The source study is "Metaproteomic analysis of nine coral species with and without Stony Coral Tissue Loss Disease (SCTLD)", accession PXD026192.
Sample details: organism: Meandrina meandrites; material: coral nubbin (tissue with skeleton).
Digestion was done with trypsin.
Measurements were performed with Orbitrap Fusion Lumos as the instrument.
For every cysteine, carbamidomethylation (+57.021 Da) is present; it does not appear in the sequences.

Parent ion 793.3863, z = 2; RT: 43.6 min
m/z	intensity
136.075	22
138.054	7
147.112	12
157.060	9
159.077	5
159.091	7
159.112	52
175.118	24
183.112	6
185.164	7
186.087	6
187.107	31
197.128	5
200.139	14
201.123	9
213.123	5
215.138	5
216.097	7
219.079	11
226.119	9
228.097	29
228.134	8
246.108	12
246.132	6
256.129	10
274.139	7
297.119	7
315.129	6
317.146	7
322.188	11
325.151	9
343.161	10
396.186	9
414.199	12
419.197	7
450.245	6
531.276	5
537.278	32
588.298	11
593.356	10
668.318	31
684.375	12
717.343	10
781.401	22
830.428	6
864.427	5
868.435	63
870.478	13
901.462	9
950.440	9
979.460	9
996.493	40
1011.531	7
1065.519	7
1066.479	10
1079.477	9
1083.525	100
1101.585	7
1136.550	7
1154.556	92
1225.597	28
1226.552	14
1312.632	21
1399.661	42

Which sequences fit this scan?
SVSSAASQSLMSQFR (99%)

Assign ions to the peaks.
159.077,int(SA)
159.112,a2
175.118,y1
183.112,int(SL-18)
187.107,b2
201.123,int(SL)
216.097,int(SQ)
219.079,int(MS)
228.097,int(SSA-18)
246.108,int(SSA)
256.129,b3-18
274.139,b3
317.146,int(SSAA)
322.188,y2
343.161,b4-18
414.199,b5-18
419.197,int(SLMS)
450.245,y3
537.278,y4
668.318,y5
781.401,y6
868.435,y7
979.460,y8-17
996.493,y8
1065.519,y9-18
1083.525,y9
1136.550,y10-18
1154.556,y10
1225.597,y11
1312.632,y12
1399.661,y13

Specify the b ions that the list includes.
b2 and b3.